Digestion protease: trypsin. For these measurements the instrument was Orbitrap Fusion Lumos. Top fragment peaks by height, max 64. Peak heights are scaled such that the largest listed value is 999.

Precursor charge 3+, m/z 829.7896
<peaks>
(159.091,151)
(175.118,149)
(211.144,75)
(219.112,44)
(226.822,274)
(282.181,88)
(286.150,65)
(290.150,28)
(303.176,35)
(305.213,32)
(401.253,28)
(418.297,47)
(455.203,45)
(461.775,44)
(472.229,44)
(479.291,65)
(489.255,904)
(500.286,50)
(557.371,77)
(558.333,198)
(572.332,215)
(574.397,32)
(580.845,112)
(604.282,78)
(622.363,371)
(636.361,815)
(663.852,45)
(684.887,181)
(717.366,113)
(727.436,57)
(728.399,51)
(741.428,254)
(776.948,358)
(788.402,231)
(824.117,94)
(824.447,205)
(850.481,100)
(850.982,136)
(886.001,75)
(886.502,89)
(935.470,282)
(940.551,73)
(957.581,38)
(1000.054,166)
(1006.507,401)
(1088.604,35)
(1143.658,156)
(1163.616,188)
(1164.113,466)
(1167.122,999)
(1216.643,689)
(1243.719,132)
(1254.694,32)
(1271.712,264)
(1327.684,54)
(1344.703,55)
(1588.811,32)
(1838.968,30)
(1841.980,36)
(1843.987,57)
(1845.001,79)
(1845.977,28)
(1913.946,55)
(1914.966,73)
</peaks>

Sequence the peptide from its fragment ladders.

Precursor at m/z 829.7896 and 3+, hence neutral mass 2486.347 Da.

The y ladder begins at 19.018 (water plus a proton) and is read from the C-terminus:
y1 175.118: +156.100 = R
y2 303.176: +128.058 = Q
y3 489.255: +186.079 = W
y4 604.282: +115.027 = D
y5 717.366: +113.084 = L/I
y6 788.402: +71.036 = A
y7 935.470: +147.068 = F
y8 1006.507: +71.037 = A
y10 1216.643: +210.136 = perhaps L/I + P (order unknown)
y11 1344.703: +128.060 = Q
y 1913.946: +569.243 = residues left unassigned
Delta (MH+ - last y): 573.41 = perhaps L/I + R, after taking off the terminal +304.21 (order unknown)

The b-ion series, read from the N-terminus, with a start of 1.007 (one proton):
b1 418.297: +417.290 = L/I with the terminal +304.21
b2 574.397: +156.100 = R
b 957.581: +383.184 = residues left unassigned
b 1143.658: +186.077 = W
b 1271.712: +128.054 = Q

The steps fix [TMTpro]-LR<383.184>WQ<210.136>AFALDWQR, where a mass stands for residues that they leave open. Any L could be I.

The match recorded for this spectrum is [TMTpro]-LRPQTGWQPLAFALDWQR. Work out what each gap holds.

PQTG weighs 383.180, for the gap of 383.184.
PL weighs 210.137, for the gap of 210.136.
Whole peptide: calculated 2486.351 Da, measured 2486.347.

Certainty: 99%
Identified fragments:
489.255	y3
636.361	b8^2
1216.643	y10
1006.507	y8
776.948	b11^2
935.470	y7
1271.712	b8
741.428	b10^2
788.402	y6
572.332	b7^2
824.447	parent-NH3^3+i
684.887	b9^2
1000.054	b15^2
1143.658	b7
159.091	imm W
175.118	y1
850.982	b12^2+i
1243.719	a8
717.366	y5
850.481	b12^2
824.117	parent-NH3^3
886.502	b13^2+i
282.181	int(PLA)
604.282	y4
557.371	b2-NH3
211.144	int(PL)
886.001	b13^2
940.551	b6-NH3
479.291	b6^2
286.150	y2-NH3
1913.946	y16
1344.703	y11
1327.684	y11-NH3
500.286	int(PLAFA)
418.297	b1
663.852	y11-H2O^2
219.112	int(AF)
472.229	y3-NH3
957.581	b6
303.176	y2
305.213	intact tag
574.397	b2
1254.694	b8-NH3
290.150	int(AFA)